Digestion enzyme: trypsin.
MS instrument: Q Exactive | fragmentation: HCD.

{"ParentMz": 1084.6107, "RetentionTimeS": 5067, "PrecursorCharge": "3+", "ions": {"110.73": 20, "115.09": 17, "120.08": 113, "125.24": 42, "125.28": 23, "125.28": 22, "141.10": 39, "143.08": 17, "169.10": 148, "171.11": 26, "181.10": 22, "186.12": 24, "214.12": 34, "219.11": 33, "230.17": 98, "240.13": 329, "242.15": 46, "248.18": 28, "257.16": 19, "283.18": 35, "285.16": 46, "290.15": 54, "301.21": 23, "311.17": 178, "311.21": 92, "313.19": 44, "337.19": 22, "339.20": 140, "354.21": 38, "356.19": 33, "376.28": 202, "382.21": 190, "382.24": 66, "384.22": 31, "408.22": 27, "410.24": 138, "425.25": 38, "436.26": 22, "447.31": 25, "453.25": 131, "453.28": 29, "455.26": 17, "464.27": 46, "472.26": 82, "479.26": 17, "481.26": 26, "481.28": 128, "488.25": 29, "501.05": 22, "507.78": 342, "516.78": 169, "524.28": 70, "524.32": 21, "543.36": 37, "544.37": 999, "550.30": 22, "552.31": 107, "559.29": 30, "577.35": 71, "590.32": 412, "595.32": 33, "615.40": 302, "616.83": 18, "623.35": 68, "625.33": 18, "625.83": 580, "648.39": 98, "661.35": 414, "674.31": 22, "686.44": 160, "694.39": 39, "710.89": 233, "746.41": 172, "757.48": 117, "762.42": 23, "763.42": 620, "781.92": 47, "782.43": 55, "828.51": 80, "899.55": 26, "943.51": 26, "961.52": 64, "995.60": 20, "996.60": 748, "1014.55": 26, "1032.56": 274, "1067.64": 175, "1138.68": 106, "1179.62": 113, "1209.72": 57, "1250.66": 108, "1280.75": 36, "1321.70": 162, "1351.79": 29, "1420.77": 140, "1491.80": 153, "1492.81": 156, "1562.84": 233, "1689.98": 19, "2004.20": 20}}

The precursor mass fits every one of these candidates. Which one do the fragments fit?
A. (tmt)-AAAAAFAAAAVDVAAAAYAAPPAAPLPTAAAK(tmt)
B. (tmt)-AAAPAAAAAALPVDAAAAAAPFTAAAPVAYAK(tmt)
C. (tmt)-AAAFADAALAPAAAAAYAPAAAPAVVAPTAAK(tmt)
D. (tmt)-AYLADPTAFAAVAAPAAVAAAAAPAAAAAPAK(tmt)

Option D. Matches among the b and y ions: 3 for A, 3 for B, 5 for C and 28 for D.

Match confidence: 99%
Identified fragments: 544.37 y3; 996.60 y9; 763.42 b5; 240.13 int AAP; 615.40 y4; 1032.56 b8; 1562.84 b14; 376.28 y1; 382.21 int PAAAA; 311.17 int AAPA; 1067.64 y10; 1321.70 b11; 686.44 y5; 1492.81 b13 M+1; 1491.80 b13; 169.10 int AP; 339.20 int VAAP; 1420.77 b12; 410.24 int PAAVA; 453.25 int PAAAAA; 481.28 int PAAVAA; 757.48 y6; 120.08 imm. F; 1179.62 b9; 1250.66 b10; 1138.68 y11; 648.39 b4; 230.17 tag ion; 828.51 y7; 577.35 b3; 961.52 b7; 1209.72 y12; 290.15 int AFA; 242.15 int AAV; 285.16 int AAAA; 464.27 b2; 313.19 int AAVA; 141.10 int AP-CO; 1280.75 y13; 214.12 int AAA; 219.11 int AF; 559.29 int PTAFAA; 1351.79 y14; 488.25 int PTAFA; 899.55 y8; 943.51 b7-H2O; 171.11 int AV; 1014.55 b8-H2O; 447.31 y2; 301.21 b1; 1689.98 y18; 143.08 int AA; 115.09 int AA-CO